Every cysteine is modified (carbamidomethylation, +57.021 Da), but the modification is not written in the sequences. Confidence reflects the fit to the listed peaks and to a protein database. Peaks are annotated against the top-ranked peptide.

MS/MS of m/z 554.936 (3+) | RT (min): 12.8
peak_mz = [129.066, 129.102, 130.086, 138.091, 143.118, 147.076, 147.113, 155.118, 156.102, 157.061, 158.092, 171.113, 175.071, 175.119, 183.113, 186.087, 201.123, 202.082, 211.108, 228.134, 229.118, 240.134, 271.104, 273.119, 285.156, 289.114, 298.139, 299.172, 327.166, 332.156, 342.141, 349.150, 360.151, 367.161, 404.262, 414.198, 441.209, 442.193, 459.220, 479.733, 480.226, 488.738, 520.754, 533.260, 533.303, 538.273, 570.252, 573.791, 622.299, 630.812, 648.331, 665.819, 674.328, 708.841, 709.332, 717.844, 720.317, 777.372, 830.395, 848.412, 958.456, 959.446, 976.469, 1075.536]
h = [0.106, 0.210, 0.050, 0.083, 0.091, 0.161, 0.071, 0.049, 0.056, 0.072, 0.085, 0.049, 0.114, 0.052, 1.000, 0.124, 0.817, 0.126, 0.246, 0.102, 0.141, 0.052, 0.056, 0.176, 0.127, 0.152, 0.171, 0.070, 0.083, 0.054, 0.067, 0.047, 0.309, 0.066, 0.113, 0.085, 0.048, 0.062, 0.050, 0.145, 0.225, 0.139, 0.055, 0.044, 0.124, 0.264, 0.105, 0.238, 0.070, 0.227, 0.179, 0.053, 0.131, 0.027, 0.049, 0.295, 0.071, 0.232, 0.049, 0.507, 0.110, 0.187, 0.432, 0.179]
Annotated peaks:
mz,ion
129.102,y1-18
130.086,y1-17
143.118,int AV-28
147.076,int SS-28
147.113,y1
157.061,int SS-18
158.092,int NA-28
171.113,int AV
175.071,int SS
186.087,int NA
201.123,a2
202.082,int SN
211.108,b2-18
228.134,int VQ
229.118,b2
271.104,int SSN-18
273.119,int SNA
285.156,int NAV
289.114,int SSN
298.139,b3-18
299.172,int AVQ
360.151,int SSNA
404.262,y3
479.733,y8-18^2
480.226,y8-17^2
488.738,y8^2
533.303,y4
538.273,y9^2
570.252,b6-18
573.791,y10^2
622.299,y11-17^2
630.812,y11^2
648.331,y5
665.819,y12-17^2
674.328,y12^2
708.841,y13-18^2
709.332,y13-17^2
717.844,y13^2
777.372,y6
830.395,y7-18
848.412,y7
958.456,y8-18
959.446,y8-17
976.469,y8
1075.536,y9
Best hit: EVSSNAVQAEDETRK - 99%
Formula: C66H111N21O29
Monoisotopic mass: 1661.7857 Da
Bond coverage: 12 of 14
Organism: Aliivibrio salmonicida

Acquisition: organism=Aliivibrio salmonicida LFI1238. Sample details: strain: LFI1238; medium: minimal medium with 1% beta-chitin as sole carbon source; time: mid-exponential phase. Digestion enzyme: trypsin. These are HCD spectra acquired on Q Exactive.